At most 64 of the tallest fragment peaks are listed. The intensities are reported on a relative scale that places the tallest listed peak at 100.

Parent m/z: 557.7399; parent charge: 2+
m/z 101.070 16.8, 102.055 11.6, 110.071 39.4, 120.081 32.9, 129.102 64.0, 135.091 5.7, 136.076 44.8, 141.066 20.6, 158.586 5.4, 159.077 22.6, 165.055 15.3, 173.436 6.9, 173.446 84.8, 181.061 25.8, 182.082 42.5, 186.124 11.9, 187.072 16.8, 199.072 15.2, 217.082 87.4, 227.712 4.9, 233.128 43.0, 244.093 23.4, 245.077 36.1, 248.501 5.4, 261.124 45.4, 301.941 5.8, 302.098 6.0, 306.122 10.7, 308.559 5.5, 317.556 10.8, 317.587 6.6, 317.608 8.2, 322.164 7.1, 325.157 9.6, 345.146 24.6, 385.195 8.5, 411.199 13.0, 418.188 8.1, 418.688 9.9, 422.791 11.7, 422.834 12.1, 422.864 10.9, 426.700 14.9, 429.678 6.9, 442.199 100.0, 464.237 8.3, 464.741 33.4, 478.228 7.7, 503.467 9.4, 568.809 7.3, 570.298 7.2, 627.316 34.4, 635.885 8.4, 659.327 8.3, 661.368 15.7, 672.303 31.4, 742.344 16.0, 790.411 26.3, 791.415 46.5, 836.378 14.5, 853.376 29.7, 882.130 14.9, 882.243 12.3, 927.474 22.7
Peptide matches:
1. DEQDGKPYY [almost certain]
Modified residues: none; Formula: C49H67N11O19; Calculated mass: 1113.4615 Da; Intensity explained: 34%; Cleavages seen: 7 of 8; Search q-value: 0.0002; Source protein: GATA zinc finger domain-containing protein 1 (GATAD1, Q8WUU5); Species: Homo sapiens; Measured neutral mass: 1113.465 Da; Order not shown by the fragments: D1-E2
Peaks accounted for:
y1	182.082
y2	345.146
y3	442.199
y4	570.298
y5	627.316
y6	742.344
b2	245.077
y7-NH3	853.376
y7-H2O++	426.700
a2	217.082
Q immonium	101.070
E immonium	102.055
Y immonium	136.076

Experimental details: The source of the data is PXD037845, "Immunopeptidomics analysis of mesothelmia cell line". Sample species: Homo sapiens. Digestion enzyme: none used. Mass spectrometer used: Orbitrap Fusion.